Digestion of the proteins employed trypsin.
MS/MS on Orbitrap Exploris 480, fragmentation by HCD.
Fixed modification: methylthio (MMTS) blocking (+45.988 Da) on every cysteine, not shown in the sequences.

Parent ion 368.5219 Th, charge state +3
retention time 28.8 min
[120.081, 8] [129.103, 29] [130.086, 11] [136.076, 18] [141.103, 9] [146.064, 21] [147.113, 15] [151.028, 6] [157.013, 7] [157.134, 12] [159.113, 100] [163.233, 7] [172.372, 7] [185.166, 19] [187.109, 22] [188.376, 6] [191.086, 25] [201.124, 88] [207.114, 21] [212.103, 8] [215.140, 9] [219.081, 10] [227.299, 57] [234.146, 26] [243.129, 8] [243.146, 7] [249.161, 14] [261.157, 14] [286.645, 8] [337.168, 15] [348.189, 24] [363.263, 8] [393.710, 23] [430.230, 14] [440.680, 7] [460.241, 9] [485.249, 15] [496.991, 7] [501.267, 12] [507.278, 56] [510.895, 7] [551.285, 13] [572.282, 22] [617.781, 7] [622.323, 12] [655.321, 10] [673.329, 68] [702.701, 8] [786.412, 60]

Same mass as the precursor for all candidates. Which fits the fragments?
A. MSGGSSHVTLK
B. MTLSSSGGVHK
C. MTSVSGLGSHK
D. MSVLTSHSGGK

D, which is MSVLTSHSGGK. The b and y ion matches total 2 for A, 1 for B, 1 for C and 12 for D.

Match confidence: firm, 99%
What each peak is: y1 (147.113) | y3 (261.157) | y4 (348.189) | y5 (485.249) | y5^2 (243.129) | y6 (572.282) | y6^2 (286.645) | y7 (673.329) | y7^2 (337.168) | y8 (786.412) | y8^2 (393.710) | b2 (219.081) | y1-H2O (129.103) | y1-NH3 (130.086) | y2-NH3 (187.109) | y3-H2O (243.146) | y7-H2O (655.321) | a2 (191.086)